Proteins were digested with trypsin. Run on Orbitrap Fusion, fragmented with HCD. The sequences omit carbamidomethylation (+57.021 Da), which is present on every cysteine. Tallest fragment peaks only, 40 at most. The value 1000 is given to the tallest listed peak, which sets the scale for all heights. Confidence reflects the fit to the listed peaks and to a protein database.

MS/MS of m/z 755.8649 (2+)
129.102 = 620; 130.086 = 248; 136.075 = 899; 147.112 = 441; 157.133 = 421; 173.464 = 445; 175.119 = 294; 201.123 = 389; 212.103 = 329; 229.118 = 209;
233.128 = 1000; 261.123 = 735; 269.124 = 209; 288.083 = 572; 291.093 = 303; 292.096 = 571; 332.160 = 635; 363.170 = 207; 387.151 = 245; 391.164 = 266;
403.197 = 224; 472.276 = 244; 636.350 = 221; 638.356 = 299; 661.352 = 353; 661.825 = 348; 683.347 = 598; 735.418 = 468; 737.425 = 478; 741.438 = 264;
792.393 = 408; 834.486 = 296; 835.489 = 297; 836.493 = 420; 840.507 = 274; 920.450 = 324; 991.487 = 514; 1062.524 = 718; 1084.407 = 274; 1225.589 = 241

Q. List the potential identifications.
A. STPYAAQMAAETAAK (very high, 99%)

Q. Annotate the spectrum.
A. immonium Y (136.075), y(11) (1062.524), PYA internal (332.160), y(1)-H2O (129.102), y(10) (991.487), y(1) (147.112), y(8) (792.393), y(2)-NH3 (201.123), y(7) (661.352), y(13)^2 (661.825), y(9) (920.450), y(1)-NH3 (130.086), y(12) (1225.589), PYAA internal (403.197)